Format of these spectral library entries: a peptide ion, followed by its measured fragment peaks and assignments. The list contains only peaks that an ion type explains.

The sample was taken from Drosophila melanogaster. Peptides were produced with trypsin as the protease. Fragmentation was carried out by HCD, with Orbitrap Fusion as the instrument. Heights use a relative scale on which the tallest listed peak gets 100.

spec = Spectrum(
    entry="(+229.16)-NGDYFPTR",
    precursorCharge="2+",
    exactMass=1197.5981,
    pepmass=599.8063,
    msms=[(120.081,17,"imm F"),(136.076,8,"imm Y"),(158.093,6,"y1-NH3"),(171.113,6,"internal-PT-CO"),(175.119,43,"y1"),(199.108,9,"internal-PT"),(230.171,26,"tag ion"),(259.140,11,"y2-NH3"),(316.218,6,"a1"),(344.213,11,"b1"),(356.193,45,"y3-NH3"),(373.220,17,"y3"),(401.235,5,"b2"),(499.236,4,"b3-NH3"),(503.262,6,"y4-NH3"),(516.262,100,"b3"),(520.289,8,"y4"),(590.803,6,"parent-H2O(2+)"),(591.295,9,"parent-NH3(2+)"),(651.332,10,"a4"),(679.326,61,"b4"),(683.352,76,"y5"),(798.401,27,"a5"),(826.395,46,"b5"),(855.402,10,"y7")]
)
Confidence: confident, 99%

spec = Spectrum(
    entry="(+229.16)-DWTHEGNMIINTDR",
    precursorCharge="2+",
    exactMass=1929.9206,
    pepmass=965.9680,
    msms=[(175.119,69,"y1"),(230.170,37,"tag ion"),(267.108,8,"internal-HE"),(345.197,100,"b1"),(391.193,10,"y3"),(488.209,15,"y4-NH3"),(503.281,29,"a2"),(505.236,18,"y4"),(531.276,41,"b2"),(535.248,69,"b7(2+)"),(600.768,34,"b8(2+)"),(604.329,17,"a3"),(614.312,10,"b3-H2O"),(618.320,18,"y5"),(632.323,44,"b3"),(657.310,9,"b9(2+)"),(731.404,11,"y6"),(741.387,17,"a4"),(769.382,30,"b4"),(862.445,10,"y7"),(870.431,8,"a5"),(898.425,23,"b5"),(956.962,11,"parent-H2O(2+)"),(957.459,14,"parent-NH3(2+)"),(1033.508,59,"y9"),(1069.488,22,"b7"),(1162.550,34,"y10"),(1172.534,8,"a8"),(1200.529,18,"b8"),(1299.609,37,"y11"),(1313.613,10,"b9"),(1400.656,21,"y12"),(1586.735,30,"y13")]
)
Confidence: confident, 99%